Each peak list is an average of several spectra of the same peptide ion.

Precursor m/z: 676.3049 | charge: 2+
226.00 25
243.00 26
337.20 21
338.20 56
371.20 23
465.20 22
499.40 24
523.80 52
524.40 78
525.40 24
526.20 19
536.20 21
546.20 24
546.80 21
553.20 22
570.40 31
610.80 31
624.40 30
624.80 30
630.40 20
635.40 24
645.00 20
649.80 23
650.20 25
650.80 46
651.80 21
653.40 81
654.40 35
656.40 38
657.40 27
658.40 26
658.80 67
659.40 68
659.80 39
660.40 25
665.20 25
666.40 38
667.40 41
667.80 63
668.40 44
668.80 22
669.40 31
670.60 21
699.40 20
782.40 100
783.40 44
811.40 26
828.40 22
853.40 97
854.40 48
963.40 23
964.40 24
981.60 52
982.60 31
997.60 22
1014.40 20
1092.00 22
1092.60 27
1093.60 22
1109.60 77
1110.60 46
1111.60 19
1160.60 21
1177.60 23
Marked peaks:
226.00: b2-NH3
243.00: b2
338.20: y2
371.20: b3
499.40: b4
524.40: y3
525.40: y3 isotope
553.20: b5-NH3
570.40: b5
635.40: y4-H2O
653.40: y4
654.40: y4 isotope
667.40: p-H2O 2+
699.40: b6
782.40: y5
783.40: y5 isotope
811.40: b7-NH3
828.40: b7
853.40: y6
854.40: y6 isotope
981.60: y7
982.60: y7 isotope
997.60: b8-NH3
1014.40: b8
1092.60: y8-NH3
1093.60: y8-NH3 isotope
1109.60: y8
1110.60: y8 isotope
1160.60: b9-NH3
1177.60: b9
First choice: NQQQAEEWYR (99%)
Modified residues: none | Molecular formula: C58H82N18O20 | Bond coverage: 8 of 9

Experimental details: Species of origin: Danio rerio. Fragmentation: CID. Fragment tolerance: 0.5 m/z.